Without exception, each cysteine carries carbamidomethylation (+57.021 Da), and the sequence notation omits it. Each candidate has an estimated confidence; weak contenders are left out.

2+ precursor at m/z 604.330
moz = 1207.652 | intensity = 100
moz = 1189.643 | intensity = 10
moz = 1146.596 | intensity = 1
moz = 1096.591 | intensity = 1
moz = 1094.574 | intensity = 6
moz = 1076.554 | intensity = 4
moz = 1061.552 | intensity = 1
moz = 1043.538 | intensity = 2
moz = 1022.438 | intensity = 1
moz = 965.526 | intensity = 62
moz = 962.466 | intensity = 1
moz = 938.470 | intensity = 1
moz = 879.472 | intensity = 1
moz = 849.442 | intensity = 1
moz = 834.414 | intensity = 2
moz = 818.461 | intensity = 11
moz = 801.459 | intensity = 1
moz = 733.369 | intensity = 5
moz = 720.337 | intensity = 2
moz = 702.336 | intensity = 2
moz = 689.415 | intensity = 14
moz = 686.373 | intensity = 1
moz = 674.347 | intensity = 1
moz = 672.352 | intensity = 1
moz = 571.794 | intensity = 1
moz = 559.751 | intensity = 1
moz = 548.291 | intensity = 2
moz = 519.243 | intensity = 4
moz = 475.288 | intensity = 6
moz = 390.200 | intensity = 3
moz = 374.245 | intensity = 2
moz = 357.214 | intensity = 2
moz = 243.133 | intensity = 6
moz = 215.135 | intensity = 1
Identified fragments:
374.245,y3
475.288,y4
689.415,y5
818.461,y6
965.526,y7
1094.574,y8
243.133,b2
390.200,b3
519.243,b4
733.369,b5
834.414,b6
962.466,b7
1061.552,b8
357.214,y3-17
1076.554,y8-18
1043.538,b8-18
1207.652,prec
Likeliest peptide: LEFEK[+86.0368]TQVK, fairly confident
Mods: hydroxyisobutyrylation on K5
Calculated mass: 1206.6496 Da
Bond coverage: 8 of 8
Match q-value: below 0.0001
Source protein: Unconventional myosin-XVIIIa (Myo18a, Q9JMH9)
Observed mass: 1206.645 Da

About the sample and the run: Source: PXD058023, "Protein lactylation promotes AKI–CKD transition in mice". The sample was taken from Mus musculus. Experimental condition: material: kidney. The proteins were cleaved with trypsin. The data come from timsTOF Pro. Multiply charged fragments may be listed at their singly charged m/z, since the data were charge-deconvoluted.